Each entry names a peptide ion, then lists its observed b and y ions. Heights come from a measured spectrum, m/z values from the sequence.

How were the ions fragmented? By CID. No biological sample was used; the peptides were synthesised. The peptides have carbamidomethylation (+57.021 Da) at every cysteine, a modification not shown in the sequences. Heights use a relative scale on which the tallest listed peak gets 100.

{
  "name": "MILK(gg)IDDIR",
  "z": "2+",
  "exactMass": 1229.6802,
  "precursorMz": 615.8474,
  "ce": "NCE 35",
  "peak_mz": [175.119,245.132,288.203,357.223,358.216,403.230,414.736,437.243,472.250,493.785,518.257,528.792,550.327,600.354,631.341,713.438,828.465,873.479,943.492,986.563,1056.576,1099.647],
  "abundance": [3,17,88,7,9,13,1,6,2,100,37,2,17,40,53,26,11,38,62,45,12,2],
  "ann": ["y1","b2","y2","b5++","b3","y3","b6++","y6++","b7++","y7++","y4","b8++","y8++","b4","y5","b5","b6","y6","b7","y7","b8","y8"]
}

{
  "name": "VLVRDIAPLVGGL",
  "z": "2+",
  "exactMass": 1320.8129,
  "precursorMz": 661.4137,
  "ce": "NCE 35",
  "peak_mz": [246.145,345.213,432.769,458.297,468.329,489.311,538.845,555.350,567.356,583.356,595.866,611.880,626.387,696.440,739.471,767.477,854.498,864.530,977.614,1010.599,1076.683,1109.668,1133.704,1190.726],
  "abundance": [8,8,2,2,3,20,67,93,25,3,27,5,22,19,2,100,1,3,23,1,35,2,1,1],
  "ann": ["y3","y4","b8++","y5","b4","b9++","b10++","y6","b11++","b5","b12++","y12++","y7","b6","y8","b7","y9","b8","b9","y10","b10","y11","b11","b12"]
}

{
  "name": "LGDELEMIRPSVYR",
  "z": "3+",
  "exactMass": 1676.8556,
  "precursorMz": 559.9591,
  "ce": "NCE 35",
  "peak_mz": [169.595,171.113,175.119,219.129,286.140,311.171,338.182,389.222,415.182,445.764,511.284,524.283,528.266,529.271,575.805,621.336,632.348,657.309,670.848,696.869,752.379,754.382,782.893,788.349,890.521,901.434,1021.561],
  "abundance": [1,3,2,2,6,2,1,14,7,10,23,6,10,13,41,13,44,3,5,28,2,84,100,5,2,3,2],
  "ann": ["y2++","b2","y1","y3++","b3","y5++","y2","y6++","b4","y7++","y8++","y4","b5","b9++","y9++","y5","y10++","b6","b12++","y11++","b13++","y12++","y13++","b7","y7","b8","y8"]
}

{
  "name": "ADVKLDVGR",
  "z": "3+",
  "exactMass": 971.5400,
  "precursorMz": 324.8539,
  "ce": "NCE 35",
  "peak_mz": [166.108,175.119,187.071,232.140,280.164,286.140,331.209,344.211,371.211,393.745,446.236,451.259,559.320,642.346],
  "abundance": [1,1,16,9,1,1,5,12,2,100,2,46,5,2],
  "ann": ["y3++","y1","b2","y2","y5++","b3","y3","y6++","b7++","y7++","y4","y8++","y5","b6"]
}

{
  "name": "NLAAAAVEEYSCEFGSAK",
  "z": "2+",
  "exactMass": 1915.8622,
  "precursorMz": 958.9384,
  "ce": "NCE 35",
  "peak_mz": [299.171,305.182,362.203,370.208,441.246,509.272,512.283,611.351,638.314,740.394,774.338,798.345,809.856,845.375,869.436,885.377,901.917,1032.500,1048.440,1119.532,1177.483,1279.562,1306.526,1405.594,1408.605,1476.631,1547.668,1555.673,1612.695,1618.705,1689.742,1699.727,1770.764],
  "abundance": [4,8,18,5,10,19,17,29,17,15,2,63,3,9,33,80,7,46,61,34,53,6,100,43,17,26,18,28,18,10,3,10,5],
  "ann": ["b3","y3","y4","b4","b5","y5","b6","b7","y6","b8","y14++","y7","y15++","y16++","b9","y8","y17++","b10","y9","b11","y10","b12","y11","y12","b13","y13","y14","b14","b15","y15","y16","b16","b17"]
}

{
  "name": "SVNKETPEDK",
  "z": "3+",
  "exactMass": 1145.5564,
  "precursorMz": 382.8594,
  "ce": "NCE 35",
  "peak_mz": [147.113,187.108,244.621,262.140,279.648,295.145,330.172,359.666,391.182,423.714,429.246,443.219,480.735,488.235,500.733,530.269,558.288,589.283,659.336,718.325],
  "abundance": [3,22,30,6,12,6,27,14,1,2,2,2,100,44,5,6,5,6,10,1],
  "ann": ["y1","b2","y4++","y2","b5++","y5++","b6++","y6++","y3","y7++","b4","b8++","y8++","y4","b9++","y9++","b5","y5","b6","y6"]
}

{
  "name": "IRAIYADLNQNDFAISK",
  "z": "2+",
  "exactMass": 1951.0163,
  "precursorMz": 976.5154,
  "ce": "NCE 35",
  "peak_mz": [341.230,347.229,418.266,454.314,515.788,565.334,575.299,579.817,617.377,636.838,680.361,688.414,694.352,767.886,794.404,803.441,859.947,903.463,916.525,919.973,922.463,1030.568,1036.506,1149.590,1158.627,1264.617,1272.670,1335.654,1387.696,1498.717,1534.765,1605.802,1611.801,1682.838,1718.886,1805.918],
  "abundance": [3,7,8,7,1,33,2,2,9,1,6,14,6,6,16,100,5,6,20,2,7,13,11,56,11,7,9,6,62,8,14,27,1,4,35,4],
  "ann": ["b3","y3","y4","b4","b9++","y5","y10++","b10++","b5","b11++","y6","b6","b12++","b13++","y7","b7","b15++","b16++","b8","y16++","y8","b9","y9","y10","b10","y11","b11","y12","b12","y13","b13","b14","y14","y15","b15","b16"]
}